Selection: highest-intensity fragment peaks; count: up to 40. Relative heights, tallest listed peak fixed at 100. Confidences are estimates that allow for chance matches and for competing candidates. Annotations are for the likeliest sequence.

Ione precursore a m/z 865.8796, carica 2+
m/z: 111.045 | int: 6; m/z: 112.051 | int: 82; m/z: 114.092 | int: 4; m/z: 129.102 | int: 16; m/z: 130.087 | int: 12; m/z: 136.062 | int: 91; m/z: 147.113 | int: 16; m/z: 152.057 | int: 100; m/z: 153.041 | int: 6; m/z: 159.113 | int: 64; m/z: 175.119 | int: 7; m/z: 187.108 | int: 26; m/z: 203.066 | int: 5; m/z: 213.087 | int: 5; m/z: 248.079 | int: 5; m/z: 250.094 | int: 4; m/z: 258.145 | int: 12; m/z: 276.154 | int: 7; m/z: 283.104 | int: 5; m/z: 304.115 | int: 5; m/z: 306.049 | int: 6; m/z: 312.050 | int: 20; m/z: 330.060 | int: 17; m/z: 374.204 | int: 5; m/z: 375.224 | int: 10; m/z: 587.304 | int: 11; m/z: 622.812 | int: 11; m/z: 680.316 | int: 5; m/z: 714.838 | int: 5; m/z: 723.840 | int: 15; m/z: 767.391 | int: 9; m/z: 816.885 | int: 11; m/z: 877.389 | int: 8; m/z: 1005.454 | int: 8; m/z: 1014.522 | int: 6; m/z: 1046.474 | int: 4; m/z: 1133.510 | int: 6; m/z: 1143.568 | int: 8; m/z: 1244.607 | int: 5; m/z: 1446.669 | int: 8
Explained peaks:
147.113 y1 +K
276.154 y2 +E
375.224 y3 +V
587.304 y5 +PD
187.108 b2 +SV
129.102 y1-H2O
130.087 y1-NH3
258.145 y2-H2O
1014.522 y9-H3PO4
1244.607 y11-H3PO4
622.812 y11-H3PO4²⁺
1446.669 y13-H3PO4
723.840 y13-H3PO4²⁺
1046.474 b10-H3PO4
159.113 a2
816.885 parent-H3PO4²⁺
304.115 int. SDT
Peptide matches:
1) SVSDTES[Phospho]TTRPDVEK, tentative, 50%
2) SVSDTESTT[Phospho]RPDVEK, speculative, 25%
3) SVSDTEST[Phospho]TRPDVEK, speculative, 25%
Localization is not certain.

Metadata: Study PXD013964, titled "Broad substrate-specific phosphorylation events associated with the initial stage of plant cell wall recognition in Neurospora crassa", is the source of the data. Organism of origin: Neurospora crassa. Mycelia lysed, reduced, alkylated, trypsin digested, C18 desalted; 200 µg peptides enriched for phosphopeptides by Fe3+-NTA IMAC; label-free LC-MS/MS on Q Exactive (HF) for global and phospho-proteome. Experimental condition: strain: FGSC 2489; genotype: wild type; medium: Vogel's salts, pre-grown on 2% sucrose; treatment: D-glucose; dose: 2 mM; time: 2 minute; extract: IMAC phosphopeptide enrichment.